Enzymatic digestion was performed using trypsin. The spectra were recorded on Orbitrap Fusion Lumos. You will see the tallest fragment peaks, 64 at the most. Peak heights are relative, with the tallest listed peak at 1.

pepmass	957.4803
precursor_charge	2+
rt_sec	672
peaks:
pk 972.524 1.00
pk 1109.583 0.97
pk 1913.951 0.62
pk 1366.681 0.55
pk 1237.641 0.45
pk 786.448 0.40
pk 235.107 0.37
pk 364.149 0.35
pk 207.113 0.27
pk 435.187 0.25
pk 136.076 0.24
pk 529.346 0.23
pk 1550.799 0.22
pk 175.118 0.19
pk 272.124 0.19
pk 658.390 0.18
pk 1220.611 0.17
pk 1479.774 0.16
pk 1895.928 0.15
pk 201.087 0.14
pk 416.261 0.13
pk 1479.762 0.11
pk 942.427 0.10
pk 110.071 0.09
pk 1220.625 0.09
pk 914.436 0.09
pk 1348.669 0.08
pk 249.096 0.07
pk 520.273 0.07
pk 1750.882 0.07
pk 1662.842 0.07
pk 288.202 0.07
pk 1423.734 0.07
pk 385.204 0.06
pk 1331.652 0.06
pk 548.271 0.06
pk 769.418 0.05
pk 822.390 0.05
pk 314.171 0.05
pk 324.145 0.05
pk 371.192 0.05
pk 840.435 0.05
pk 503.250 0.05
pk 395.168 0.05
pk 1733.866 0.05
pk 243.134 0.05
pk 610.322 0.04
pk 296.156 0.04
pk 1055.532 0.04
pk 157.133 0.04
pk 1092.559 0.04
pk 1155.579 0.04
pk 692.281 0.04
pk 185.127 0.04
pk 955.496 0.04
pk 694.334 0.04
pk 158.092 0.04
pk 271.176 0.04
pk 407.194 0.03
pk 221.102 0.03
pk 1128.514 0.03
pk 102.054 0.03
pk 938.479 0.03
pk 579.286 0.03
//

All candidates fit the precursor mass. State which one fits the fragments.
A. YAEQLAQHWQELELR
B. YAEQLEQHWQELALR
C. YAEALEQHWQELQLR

YAEALEQHWQELQLR (C). Counting the matched b and y ions gives 7 for A, 7 for B and 20 for C.

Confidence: near certain, 99%
Ion assignments: 102.054 immonium E; 110.071 immonium H; 136.076 immonium Y; 157.133 int AL-CO; 158.092 y1-NH3; 175.118 y1; 185.127 int AL; 201.087 int AE; 207.113 a2; 235.107 b2; 243.134 int LE; 271.176 y2-NH3; 272.124 int AEA; 288.202 y2; 314.171 int EAL; 324.145 int HW; 364.149 b3; 371.192 int LEQ; 385.204 int AEAL; 395.168 int EQH; 407.194 a4; 416.261 y3; 435.187 b4; 520.273 a5; 529.346 y4; 548.271 b5; 610.322 y9-H2O^2; 658.390 y5; 769.418 y6-NH3; 786.448 y6; 840.435 y13^2; 914.436 a8; 942.427 b8; 955.496 y7-NH3; 972.524 y7; 1092.559 y8-NH3; 1109.583 y8; 1128.514 b9; 1220.611 y9-NH3; 1237.641 y9; 1348.669 y10-H2O; 1366.681 y10; 1479.774 y11; 1550.799 y12; 1733.866 y14-NH3; 1750.882 y14; 1913.951 prec